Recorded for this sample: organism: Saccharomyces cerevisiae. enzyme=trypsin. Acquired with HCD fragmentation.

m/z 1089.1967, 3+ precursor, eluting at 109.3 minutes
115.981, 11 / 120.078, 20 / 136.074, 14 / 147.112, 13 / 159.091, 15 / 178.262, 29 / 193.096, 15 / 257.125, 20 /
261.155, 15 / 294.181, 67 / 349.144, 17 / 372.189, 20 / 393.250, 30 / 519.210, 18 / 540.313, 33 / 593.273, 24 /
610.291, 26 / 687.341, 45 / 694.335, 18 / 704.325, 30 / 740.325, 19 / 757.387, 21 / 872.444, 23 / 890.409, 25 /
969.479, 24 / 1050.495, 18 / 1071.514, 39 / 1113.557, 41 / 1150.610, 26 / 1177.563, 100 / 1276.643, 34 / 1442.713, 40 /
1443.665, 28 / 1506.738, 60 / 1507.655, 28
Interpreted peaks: [(147.112, "y1"), (294.181, "y2"), (393.250, "y3"), (540.313, "y4"), (1177.563, "y10"), (1276.643, "y11"), (1506.738, "y13"), (704.325, "b6"), (890.409, "b7"), (694.335, "y12-H2O^2+"), (193.096, "a2"), (257.125, "internal QQ"), (120.078, "imm. F"), (136.074, "imm. Y"), (159.091, "imm. W")]
Peptide call: GYQQNLWLFGPNNNITEVGTM(ox)NAFFVFK
Estimated probability: 90%
Modifications: oxidation on M21
Share of listed intensity explained: 49%
Residues the ladder does not order: G1-L6, L8-I15, T16-E17, G19-F24